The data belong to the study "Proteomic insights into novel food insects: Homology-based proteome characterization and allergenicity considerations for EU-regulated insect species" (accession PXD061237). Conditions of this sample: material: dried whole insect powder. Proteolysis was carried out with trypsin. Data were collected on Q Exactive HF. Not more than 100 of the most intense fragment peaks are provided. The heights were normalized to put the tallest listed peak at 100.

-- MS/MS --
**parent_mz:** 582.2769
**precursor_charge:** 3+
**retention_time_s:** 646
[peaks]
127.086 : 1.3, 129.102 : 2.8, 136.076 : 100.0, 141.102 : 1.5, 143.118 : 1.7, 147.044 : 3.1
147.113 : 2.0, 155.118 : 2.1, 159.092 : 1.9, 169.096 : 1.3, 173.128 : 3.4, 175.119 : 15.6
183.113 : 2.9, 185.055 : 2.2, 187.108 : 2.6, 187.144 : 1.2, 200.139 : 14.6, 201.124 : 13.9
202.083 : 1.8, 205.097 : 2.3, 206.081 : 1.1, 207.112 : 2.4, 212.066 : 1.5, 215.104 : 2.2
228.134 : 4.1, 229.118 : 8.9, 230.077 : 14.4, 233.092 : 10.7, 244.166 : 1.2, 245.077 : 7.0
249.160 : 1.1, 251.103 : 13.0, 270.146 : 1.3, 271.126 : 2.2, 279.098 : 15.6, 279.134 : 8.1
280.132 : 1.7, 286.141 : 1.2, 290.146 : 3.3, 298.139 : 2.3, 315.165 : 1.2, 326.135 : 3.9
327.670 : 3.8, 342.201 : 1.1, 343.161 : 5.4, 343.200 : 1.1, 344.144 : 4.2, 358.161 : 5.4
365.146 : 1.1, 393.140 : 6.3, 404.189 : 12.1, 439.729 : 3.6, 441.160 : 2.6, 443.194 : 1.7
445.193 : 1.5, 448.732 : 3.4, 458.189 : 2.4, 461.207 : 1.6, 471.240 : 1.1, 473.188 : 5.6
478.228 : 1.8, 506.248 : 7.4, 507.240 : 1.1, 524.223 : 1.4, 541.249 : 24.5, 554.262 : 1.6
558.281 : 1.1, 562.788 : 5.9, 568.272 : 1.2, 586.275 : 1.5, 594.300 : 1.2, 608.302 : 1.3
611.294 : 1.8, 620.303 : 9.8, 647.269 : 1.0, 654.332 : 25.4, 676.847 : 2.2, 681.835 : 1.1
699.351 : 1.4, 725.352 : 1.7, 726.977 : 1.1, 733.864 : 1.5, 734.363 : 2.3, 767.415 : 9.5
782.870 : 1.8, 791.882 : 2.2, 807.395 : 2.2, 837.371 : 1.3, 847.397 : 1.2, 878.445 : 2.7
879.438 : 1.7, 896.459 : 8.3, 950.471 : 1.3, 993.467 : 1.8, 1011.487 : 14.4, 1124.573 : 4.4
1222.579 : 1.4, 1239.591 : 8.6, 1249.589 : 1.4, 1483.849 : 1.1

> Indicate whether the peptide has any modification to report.
No, none to report.

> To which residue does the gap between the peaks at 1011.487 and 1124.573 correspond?
Peak-to-peak difference 113.086; matches leucine or isoleucine (L/I), residue mass 113.084.

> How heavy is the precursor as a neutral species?
1743.809 Da. Working: subtract the proton mass 1.00728 from the m/z, then multiply by 3.

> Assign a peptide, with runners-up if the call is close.
YDNIDLDEILHNDR (confident, 99%)

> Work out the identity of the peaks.
136.076: imm Y, 175.119: y1+, 200.139: internal NI-CO, 201.124: internal ID-CO, 202.083: internal DN-CO, 228.134: internal NI, 229.118: internal ID, 230.077: internal DN, 245.077: internal DE, 251.103: a2+, 271.126: y4++, 279.098: b2+, 290.146: y2+, 327.670: y5++, 342.201: internal IDL, 343.161: internal DNI, 344.144: internal DLD, 358.161: internal LDE, 365.146: a3+, 393.140: b3+, 404.189: y3+, 439.729: y7-H2O++, 448.732: y7++, 458.189: internal DNID, 473.188: internal DLDE, 506.248: y8++, 524.223: y4-NH3+, 541.249: y4+, 562.788: y9++, 611.294: y10-H2O++, 620.303: y10++, 654.332: y5+, 676.847: y11++, 725.352: y12-NH3++, 733.864: y12++, 734.363: y12++ 13C, 767.415: y6+, 782.870: y13-NH3++, 878.445: y7-H2O+, 879.438: y7-NH3+, 896.459: y7+, 993.467: y8-H2O+, 1011.487: y8+, 1124.573: y9+, 1222.579: y10-NH3+, 1239.591: y10+

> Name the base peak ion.
Ion: imm Y. m/z: 136.076. Corresponds to the immonium ion of tyrosine.

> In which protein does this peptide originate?
Chemosensory protein (E5DWM2, Locusta migratoria), residues 24 to 37 (shared; other genes: 6).

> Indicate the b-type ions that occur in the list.
b2 and b3.